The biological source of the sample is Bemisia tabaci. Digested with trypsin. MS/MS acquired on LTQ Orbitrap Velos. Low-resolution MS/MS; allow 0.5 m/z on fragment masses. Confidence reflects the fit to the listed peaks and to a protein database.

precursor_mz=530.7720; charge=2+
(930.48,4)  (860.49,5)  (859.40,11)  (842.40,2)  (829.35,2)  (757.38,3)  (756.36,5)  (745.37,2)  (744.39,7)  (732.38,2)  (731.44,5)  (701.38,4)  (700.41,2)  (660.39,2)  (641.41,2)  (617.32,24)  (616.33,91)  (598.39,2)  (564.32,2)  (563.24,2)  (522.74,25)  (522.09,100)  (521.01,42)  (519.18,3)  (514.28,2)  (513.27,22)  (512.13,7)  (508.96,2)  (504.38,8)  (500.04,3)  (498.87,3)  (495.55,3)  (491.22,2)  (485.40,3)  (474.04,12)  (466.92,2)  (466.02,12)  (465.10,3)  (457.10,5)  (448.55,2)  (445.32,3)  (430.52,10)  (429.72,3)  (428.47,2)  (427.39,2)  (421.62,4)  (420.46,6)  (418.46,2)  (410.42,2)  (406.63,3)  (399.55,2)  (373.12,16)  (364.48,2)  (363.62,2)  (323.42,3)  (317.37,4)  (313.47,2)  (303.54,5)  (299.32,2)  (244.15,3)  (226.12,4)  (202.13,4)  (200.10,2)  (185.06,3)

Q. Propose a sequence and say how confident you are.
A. NSDKPVGTSR - 99%

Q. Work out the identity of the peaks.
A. 519.18 y5, 616.33 y6, 744.39 y7, 373.12 y7++, 859.40 y8, 430.52 y8++, 474.04 y9++, 202.13 b2, 445.32 b4, 244.15 y2-H2O, 185.06 b2-NH3, 522.09 parent-H2O++, 522.74 parent-NH3++, 617.32 y6 M+1, 745.37 y7 M+1, 860.49 y8 M+1

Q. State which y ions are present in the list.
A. y5, y6, y7, y8 and y9.